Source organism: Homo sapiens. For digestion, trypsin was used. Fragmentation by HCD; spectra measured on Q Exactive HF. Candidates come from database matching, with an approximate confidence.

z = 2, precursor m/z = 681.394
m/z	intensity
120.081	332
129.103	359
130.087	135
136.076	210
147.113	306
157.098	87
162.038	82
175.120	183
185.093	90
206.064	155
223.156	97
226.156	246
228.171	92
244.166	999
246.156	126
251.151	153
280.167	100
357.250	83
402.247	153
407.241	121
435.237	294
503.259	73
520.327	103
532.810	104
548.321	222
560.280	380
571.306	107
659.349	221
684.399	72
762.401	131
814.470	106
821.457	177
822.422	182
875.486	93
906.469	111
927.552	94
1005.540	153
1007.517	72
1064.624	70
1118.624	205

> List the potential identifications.
SPLHIKDDVLPK
P(correct): 99%

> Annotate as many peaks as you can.
129.103  y1-H2O
130.087  y1-NH3
147.113  y1
157.098  a2
185.093  b2
223.156  internal-LH-CO
226.156  y2-H2O
244.166  y2
251.151  internal-LH
280.167  b3-H2O
357.250  y3
407.241  a4
435.237  b4
520.327  a5
532.810  y9++
548.321  b5
814.470  y7
906.469  b8
927.552  y8
1005.540  b9
1118.624  b10

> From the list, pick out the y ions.
y1, y2, y3, y7, y8 and y9.